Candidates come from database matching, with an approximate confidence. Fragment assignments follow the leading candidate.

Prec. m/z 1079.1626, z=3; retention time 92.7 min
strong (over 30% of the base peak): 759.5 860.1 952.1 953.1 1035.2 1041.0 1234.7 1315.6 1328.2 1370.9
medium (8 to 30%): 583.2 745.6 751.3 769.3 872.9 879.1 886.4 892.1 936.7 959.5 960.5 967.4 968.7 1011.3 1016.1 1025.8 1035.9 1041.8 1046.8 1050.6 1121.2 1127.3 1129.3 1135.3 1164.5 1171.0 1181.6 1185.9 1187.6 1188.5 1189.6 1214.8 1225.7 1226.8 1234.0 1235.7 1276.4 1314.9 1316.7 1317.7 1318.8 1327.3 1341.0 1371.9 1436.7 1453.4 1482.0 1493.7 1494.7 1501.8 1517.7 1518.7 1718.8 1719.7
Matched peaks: 967.4 = y8 | 1181.6 = y10 | 1436.7 = y13 | 1493.7 = y14 | 1718.8 = y16 | 860.1 = y16^2 | 1129.3 = y20^2 | 1185.9 = y21^2 | 1234.0 = y22^2 | 1327.3 = y23^2 | 1370.9 = y24^2 | 1041.0 = y27^3 | 583.2 = b5 | 769.3 = b6 | 1050.6 = b9 | 1187.6 = b10 | 1315.6 = b11 | 1517.7 = b12 | 759.5 = b12^2 | 1135.3 = b20^2 | 1164.5 = y10-17 | 952.1 = y17-18^2 | 751.3 = b6-18 | 1316.7 = b11 13C | 1494.7 = y14 13C | 1518.7 = b12 13C
Interpretation: DGWHSWPIAHQW[+15.9949]PQGPSAVDAAFSWEEK [0.85]
Modifications: oxidation on W12
Elemental formula: C150H199N39O43
Error: +2.3 ppm
Share of listed intensity explained: 47%
Bond coverage: 14 of 27
Protein match: Hemopexin (HPX, P02790)
Protein positions: 290-317
Organism: Homo sapiens
Precursor neutral mass: 3234.466 Da

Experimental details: The sample originates from Homo sapiens. Sample details: material: blood plasma, immunodepleted of 14 abundant proteins. The protein sample was treated with trypsin for digestion. Instrument: LTQ Orbitrap Elite (fragmentation by CID). Low-resolution MS/MS; allow 0.5 m/z on fragment masses.